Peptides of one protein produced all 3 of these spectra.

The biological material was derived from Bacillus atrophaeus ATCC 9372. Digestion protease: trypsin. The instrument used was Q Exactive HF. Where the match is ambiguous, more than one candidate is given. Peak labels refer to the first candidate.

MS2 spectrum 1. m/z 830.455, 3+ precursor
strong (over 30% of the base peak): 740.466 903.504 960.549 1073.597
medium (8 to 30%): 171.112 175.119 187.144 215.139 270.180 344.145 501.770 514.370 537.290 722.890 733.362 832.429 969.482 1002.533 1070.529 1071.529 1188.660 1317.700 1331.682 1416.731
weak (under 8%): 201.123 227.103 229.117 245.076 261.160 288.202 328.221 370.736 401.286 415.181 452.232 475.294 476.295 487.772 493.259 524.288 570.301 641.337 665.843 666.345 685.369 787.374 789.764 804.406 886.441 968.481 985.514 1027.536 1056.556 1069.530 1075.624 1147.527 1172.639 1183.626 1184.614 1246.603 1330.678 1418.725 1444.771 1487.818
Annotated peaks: 171.112 (b2), 175.119 (y1), 201.123 (VE-CO internal), 227.103 (PE internal), 229.117 (VE internal), 245.076 (ED internal), 270.180 (b3), 288.202 (y2), 344.145 (VED internal), 370.736 (y6^2), 401.286 (y3), 415.181 (AVED internal), 452.232 (b9^2), 493.259 (b10-NH3^2), 501.770 (b10^2), 514.370 (y4), 537.290 (b11^2), 740.466 (y6), 886.441 (b9-NH3), 960.549 (y8), 985.514 (b10-NH3), 1002.533 (b10), 1172.639 (b12), 1188.660 (y10), 1317.700 (y11), 1487.818 (y13)
Candidate sequences:
  AVVYKGNGNVAVEDIGYPELILR (confidence 99%)
Another precursor seems to contribute: TIIFITHDLDEALR/2 at m/z 828.95, with 215.139 (b2), 328.221 (b3), 475.294 (b4), 968.481 (y8), 1069.530 (y9)

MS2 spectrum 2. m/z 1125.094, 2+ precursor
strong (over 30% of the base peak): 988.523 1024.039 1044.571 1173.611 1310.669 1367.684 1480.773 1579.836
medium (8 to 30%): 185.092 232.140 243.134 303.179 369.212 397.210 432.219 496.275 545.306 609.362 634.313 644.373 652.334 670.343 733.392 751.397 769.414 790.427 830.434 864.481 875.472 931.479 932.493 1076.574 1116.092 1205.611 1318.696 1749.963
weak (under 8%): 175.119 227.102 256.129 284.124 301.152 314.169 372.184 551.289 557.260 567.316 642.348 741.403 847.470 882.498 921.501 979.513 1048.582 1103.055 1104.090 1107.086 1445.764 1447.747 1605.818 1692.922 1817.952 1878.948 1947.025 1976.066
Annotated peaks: 175.119 (y1), 185.092 (b2-H2O), 227.102 (PE internal), 232.140 (y2), 243.134 (EI internal), 256.129 (b3-H2O), 284.124 (PEG internal), 303.179 (y3), 314.169 (IEA internal), 397.210 (PEGL internal), 432.219 (y4), 496.275 (PEGLV internal), 545.306 (y5), 557.260 (b6), 609.362 (PEGLVL internal), 642.348 (a7), 644.373 (y6), 652.334 (b7-H2O), 670.343 (b7), 751.397 (b8-H2O), 769.414 (b8), 790.427 (y15^2), 830.434 (y8), 864.481 (b9-H2O), 875.472 (y17^2), 882.498 (b9), 921.501 (b10-H2O), 931.479 (y9), 979.513 (y19-H2O^2), 988.523 (y19^2), 1024.039 (y20^2), 1044.571 (y10), 1048.582 (a11), 1076.574 (b11), 1116.092 (prec-H2O^2), 1173.611 (y11), 1205.611 (b12), 1310.669 (y12), 1318.696 (b13), 1367.684 (y13), 1480.773 (y14), 1579.836 (y15), 1605.818 (b16), 1692.922 (y16), 1749.963 (y17), 1817.952 (b18), 1947.025 (b19), 1976.066 (y19)
Candidate sequences:
  TTAPEGLVLGHEITGEVIEAGR (confidence 99%)

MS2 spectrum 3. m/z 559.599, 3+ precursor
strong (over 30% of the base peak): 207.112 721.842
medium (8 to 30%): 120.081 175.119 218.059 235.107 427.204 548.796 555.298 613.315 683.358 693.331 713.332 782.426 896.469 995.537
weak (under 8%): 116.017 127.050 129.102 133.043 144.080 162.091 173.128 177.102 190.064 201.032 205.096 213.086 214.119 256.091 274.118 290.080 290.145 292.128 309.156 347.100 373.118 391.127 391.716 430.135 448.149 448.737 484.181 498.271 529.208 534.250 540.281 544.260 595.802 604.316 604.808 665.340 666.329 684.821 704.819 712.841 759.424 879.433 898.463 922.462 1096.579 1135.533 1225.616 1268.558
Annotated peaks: 120.081 (Imm-F), 133.043 (Imm-C(cam)), 175.119 (y1), 177.102 (FG-CO internal), 190.064 (GC(+57.02)-CO internal), 205.096 (FG internal), 207.112 (a2), 214.119 (VN internal), 218.059 (GC(+57.02) internal), 235.107 (b2), 274.118 (b3-H2O), 290.080 (C(+57.02)E internal), 290.145 (y2), 292.128 (b3), 347.100 (GC(+57.02)E internal), 373.118 (C(+57.02)ET-H2O internal), 391.127 (C(+57.02)ET internal), 391.716 (y6^2), 427.204 (y3), 448.149 (GC(+57.02)ET internal), 448.737 (y7^2), 498.271 (y8^2), 540.281 (y9-NH3^2), 548.796 (y9^2), 555.298 (y4), 604.316 (y10-H2O^2), 604.808 (y10-NH3^2), 613.315 (y10^2), 665.340 (y5-H2O), 666.329 (y5-NH3), 683.358 (y5), 684.821 (y11-NH3^2), 693.331 (y11^2), 712.841 (y12-H2O^2), 713.332 (y12-NH3^2), 721.842 (y12^2), 782.426 (y6), 879.433 (y7-NH3), 896.469 (y7), 995.537 (y8), 1096.579 (y9), 1225.616 (y10)
Candidate sequences:
  SFGC(+57.02)ETVNVQKHDR (confidence 99%)

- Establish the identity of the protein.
  Dehydrogenase (BATR1942_18190, A0ABM5M369).

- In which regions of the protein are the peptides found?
  AVVYKGNGNVAVEDIGYPELILR (6-28), TTAPEGLVLGHEITGEVIEAGR (67-88), SFGCETVNVQKHDR (238-251).

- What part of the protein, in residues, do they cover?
  59 of 403 residues, which is 15%.